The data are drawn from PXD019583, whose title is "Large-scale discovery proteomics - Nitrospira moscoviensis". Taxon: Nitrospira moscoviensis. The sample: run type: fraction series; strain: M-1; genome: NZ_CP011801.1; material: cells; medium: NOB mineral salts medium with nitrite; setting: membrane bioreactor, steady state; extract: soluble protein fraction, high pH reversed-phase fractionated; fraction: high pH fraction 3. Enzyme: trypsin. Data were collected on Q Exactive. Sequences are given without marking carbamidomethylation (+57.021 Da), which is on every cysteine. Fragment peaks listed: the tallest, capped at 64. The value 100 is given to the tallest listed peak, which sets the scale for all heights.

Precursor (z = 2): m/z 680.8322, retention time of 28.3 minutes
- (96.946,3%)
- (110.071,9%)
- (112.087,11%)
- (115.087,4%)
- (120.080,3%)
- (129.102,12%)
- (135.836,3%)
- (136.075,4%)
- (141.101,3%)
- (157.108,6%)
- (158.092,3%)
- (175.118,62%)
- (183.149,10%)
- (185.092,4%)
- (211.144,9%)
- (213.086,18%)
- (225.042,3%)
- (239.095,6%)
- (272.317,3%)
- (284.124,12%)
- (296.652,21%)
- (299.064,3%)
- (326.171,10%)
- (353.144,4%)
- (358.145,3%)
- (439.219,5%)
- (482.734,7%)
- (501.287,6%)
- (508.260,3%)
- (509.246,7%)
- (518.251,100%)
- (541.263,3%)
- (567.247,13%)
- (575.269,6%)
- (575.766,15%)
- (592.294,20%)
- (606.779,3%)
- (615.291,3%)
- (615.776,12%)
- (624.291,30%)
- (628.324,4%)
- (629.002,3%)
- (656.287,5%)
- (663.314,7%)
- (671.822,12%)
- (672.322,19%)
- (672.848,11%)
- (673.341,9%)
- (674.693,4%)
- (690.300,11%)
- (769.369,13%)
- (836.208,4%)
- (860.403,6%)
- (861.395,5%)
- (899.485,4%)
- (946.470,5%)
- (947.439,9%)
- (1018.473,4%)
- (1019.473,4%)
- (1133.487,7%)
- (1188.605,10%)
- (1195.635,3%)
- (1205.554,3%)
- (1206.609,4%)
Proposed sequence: LPDASGIDTCRR
Confidence: 0.99
Other contenders: none in contention
Molecular formula: C54H93N19O20S | Calculated mass: 1359.6565 Da | Error: -4.9 ppm | Intensity explained: 72% | Bond coverage: 8 of 11 | Protein match: Transcriptional regulatory protein DevR (DosR) (devR, A0A0K2G7Q0) | Position in protein: 61-72 | Protein's organism: Nitrospira moscoviensis
Peak identities: imm(R-NH3) 112.09; y1-H2O+ 157.11; y1-NH3+ 158.09; y1+ 175.12; a2+ 183.15; PD-CO internal 185.09; b2+ 211.14; PD internal 213.09; PDA internal 284.12; b3+ 326.17; y7++ 439.22; y8++ 482.73; y9-H2O++ 509.25; y9++ 518.25; b6+ 541.26; y10-NH3++ 567.25; y4-NH3+ 575.27; y10++ 575.77; y4+ 592.29; y11-H2O++ 615.29; y11-NH3++ 615.78; y11++ 624.29; precursor-H2O++ 671.82; precursor-NH3++ 672.32; y5-NH3+ 690.30; b8+ 769.37; y7-NH3+ 860.40; y8-NH3+ 947.44; y9-NH3+ 1018.47; y9-NH3+ iso1 1019.47; y10-NH3+ 1133.49